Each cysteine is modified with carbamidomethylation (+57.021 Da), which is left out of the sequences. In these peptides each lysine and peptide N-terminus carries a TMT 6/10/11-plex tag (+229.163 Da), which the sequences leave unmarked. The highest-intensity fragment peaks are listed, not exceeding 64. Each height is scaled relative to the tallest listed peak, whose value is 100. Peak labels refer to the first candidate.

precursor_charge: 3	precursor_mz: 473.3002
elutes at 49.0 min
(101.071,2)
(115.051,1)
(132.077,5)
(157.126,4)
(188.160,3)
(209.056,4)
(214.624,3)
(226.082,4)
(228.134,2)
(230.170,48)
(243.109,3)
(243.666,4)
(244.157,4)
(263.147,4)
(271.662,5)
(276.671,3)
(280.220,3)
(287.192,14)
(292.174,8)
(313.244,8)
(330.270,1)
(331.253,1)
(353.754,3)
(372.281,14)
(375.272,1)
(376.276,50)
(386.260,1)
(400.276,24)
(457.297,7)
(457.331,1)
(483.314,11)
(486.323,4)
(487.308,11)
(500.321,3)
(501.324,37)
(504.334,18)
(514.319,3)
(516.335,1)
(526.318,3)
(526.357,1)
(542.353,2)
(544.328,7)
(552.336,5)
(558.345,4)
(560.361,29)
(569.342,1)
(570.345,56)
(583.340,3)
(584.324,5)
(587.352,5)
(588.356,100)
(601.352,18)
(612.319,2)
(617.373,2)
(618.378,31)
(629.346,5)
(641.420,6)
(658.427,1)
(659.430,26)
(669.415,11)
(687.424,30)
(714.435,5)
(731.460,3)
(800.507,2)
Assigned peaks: 101.07 Q immonium; 228.13 internal-IN; 230.17 intact tag; 243.11 internal-NQ; 244.16 y2-NH3^2+; 287.19 b1; 372.28 a2; 376.28 y1; 400.28 b2; 483.31 b3-H2O; 486.32 y2-H2O; 487.31 y2-NH3; 501.32 b3; 504.33 y2; 560.36 a4; 570.35 b4-H2O; 588.36 b4; 601.35 y3-NH3; 618.38 y3; 659.43 a5; 669.42 b5-H2O; 687.42 b5; 714.44 y4-NH3; 731.46 y4; 800.51 b6
Proposed peptide: GLTSVINQK, 99%
Mods: only the fixed ones | Error: +5.7 ppm | Intensity explained: 80% | Backbone bonds with an ion: 8 of 8 | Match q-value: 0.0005 | Residues whose order the peaks leave open: none

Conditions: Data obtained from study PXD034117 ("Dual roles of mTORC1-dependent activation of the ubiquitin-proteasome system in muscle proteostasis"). Sample origin: Mus musculus. Recorded for this sample: material: skeletal muscle. Digestion enzyme: trypsin. Note that the instrument was Q Exactive HF.